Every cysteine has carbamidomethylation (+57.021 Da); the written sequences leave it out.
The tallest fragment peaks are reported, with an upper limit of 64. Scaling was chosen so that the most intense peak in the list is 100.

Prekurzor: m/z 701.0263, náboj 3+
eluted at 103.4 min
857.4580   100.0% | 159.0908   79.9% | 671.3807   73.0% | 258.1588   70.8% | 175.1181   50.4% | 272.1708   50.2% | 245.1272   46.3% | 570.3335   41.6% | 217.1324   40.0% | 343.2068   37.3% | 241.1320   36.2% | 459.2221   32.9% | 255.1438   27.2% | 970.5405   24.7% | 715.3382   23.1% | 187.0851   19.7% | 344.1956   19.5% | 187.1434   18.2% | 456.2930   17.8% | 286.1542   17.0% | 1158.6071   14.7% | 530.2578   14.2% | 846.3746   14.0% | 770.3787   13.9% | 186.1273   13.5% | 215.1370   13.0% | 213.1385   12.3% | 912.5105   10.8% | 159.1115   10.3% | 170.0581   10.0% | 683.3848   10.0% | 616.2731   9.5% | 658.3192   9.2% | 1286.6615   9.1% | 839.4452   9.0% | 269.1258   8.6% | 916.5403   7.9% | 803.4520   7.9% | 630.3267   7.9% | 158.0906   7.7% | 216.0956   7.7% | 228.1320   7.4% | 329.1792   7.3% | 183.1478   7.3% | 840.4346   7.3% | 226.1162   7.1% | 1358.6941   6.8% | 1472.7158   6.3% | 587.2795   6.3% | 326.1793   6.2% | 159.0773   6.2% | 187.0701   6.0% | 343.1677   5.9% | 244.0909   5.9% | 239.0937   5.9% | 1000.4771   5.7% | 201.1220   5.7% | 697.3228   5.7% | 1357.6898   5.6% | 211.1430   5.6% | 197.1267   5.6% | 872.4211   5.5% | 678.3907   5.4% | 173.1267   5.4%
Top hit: WVPFVDAGAGMIWTNLAPR (confidence 99%)
PTMs: none
Matched intensity: 74%
Cleavages seen: 15 of 18
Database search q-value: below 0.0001
Source protein: Acyloxyacyl hydrolase (NITMOv2_0088, A0A0K2G6P9)
Location: 129-147
Observed mass: 2100.057 Da
Stretches of unproven order: W1-V2, P3-V5
Matched peaks: {"158.09": "y1-17", "159.08": "internal-DA-28", "159.09": "immonium W", "175.12": "y1", "187.07": "internal-DA", "197.13": "internal-VP", "216.10": "internal-TN", "217.13": "internal-PF-28", "228.13": "internal-NL", "244.09": "internal-DAG", "245.13": "internal-PF", "255.14": "y2-17", "258.16": "a2", "272.17": "y2", "286.15": "b2", "326.18": "y3-17", "329.18": "internal-TNL", "343.21": "y3", "344.20": "internal-VPF", "456.29": "y4", "459.22": "internal-PFVD", "530.26": "internal-PFVDA", "570.33": "y5", "587.28": "internal-PFVDAG", "671.38": "y6", "839.45": "y7-18", "840.43": "y7-17", "857.46": "y7", "872.42": "b8", "970.54": "y8", "1000.48": "b10", "1158.61": "y10", "1286.66": "y12", "1357.69": "y13", "1358.69": "y13 iso1", "1472.72": "y14"}

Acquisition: The material is from Nitrospira moscoviensis. Deep discovery proteomics of the nitrite-oxidizing bacterium Nitrospira moscoviensis grown on nitrite in a membrane bioreactor, to confirm expression of a genome-scale metabolic model. A soluble/whole-cell protein digest was split into 8 high pH reversed-phase fractions, and a membrane protein fraction was digested with five protease schemes; each was injected in duplicate. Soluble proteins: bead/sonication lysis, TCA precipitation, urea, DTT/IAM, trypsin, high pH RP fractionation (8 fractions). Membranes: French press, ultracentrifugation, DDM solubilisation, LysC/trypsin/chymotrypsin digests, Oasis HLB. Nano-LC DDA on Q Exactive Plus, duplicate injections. Recorded for this sample: run type: fraction series; strain: M-1; genome: NZ_CP011801.1; material: cells; medium: NOB mineral salts medium with nitrite; setting: membrane bioreactor, steady state; extract: soluble protein fraction, high pH reversed-phase fractionated; fraction: high pH fraction 8. The proteins were cleaved with trypsin.